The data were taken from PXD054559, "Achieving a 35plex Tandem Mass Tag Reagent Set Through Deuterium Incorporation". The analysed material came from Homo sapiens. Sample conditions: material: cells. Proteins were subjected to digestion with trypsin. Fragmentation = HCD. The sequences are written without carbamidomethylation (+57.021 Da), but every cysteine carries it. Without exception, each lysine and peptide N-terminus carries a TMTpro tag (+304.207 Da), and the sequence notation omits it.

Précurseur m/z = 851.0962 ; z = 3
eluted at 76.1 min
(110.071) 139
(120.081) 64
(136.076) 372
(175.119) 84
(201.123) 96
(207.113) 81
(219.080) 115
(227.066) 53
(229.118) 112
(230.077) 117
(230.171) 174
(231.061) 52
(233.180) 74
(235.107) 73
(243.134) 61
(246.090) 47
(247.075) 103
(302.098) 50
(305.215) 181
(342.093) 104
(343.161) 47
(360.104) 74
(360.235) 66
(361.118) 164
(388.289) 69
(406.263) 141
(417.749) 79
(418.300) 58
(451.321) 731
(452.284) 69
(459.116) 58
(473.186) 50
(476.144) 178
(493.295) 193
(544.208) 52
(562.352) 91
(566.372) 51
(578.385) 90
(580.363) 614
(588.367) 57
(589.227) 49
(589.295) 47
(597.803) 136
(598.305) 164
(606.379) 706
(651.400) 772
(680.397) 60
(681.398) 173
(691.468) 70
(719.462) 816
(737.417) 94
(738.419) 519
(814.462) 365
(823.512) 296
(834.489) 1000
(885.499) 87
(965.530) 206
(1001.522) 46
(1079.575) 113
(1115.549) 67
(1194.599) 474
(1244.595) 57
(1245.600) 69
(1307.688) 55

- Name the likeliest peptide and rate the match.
  TSLIDMNDIEDDAYAEK (confidence 99%)

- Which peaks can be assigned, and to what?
  136.076 [Imm-Y], 201.123 [internal SL], 207.113 [internal AY-CO], 219.080 [internal DM-CO], 229.118 [internal ID], 230.077 [internal ND], 231.061 [internal DD], 235.107 [internal AY], 243.134 [internal IE], 246.090 [internal MN], 247.075 [internal DM], 302.098 [internal DDA], 305.215 [cleaved tag], 342.093 [internal EDD-H2O], 343.161 [internal NDI], 360.104 [internal EDD], 361.118 [internal DMN], 406.263 [b1], 451.321 [y1], 473.186 [internal DIED], 476.144 [internal DMND], 493.295 [b2], 562.352 [y2-H2O], 578.385 [a3], 580.363 [y2], 588.367 [b3-H2O], 606.379 [b3], 651.400 [y3], 691.468 [a4], 719.462 [b4], 814.462 [y4], 834.489 [b5], 885.499 [y5], 965.530 [b6], 1079.575 [b7], 1115.549 [y7], 1194.599 [b8], 1244.595 [y8], 1245.600 [y8 M+1], 1307.688 [b9]

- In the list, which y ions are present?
  y1, y2, y3, y4, y5, y7 and y8.

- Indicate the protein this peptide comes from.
  F-box/LRR-repeat protein 4 (FBXL4, Q9UKA2), residues 238 to 254.

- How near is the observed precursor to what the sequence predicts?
  The expected m/z is 851.0958, making the error +0.4 ppm.

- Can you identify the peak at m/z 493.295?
  The peak at m/z 493.295 belongs to b2, i.e. the first 2 residues (TS), charge 1+.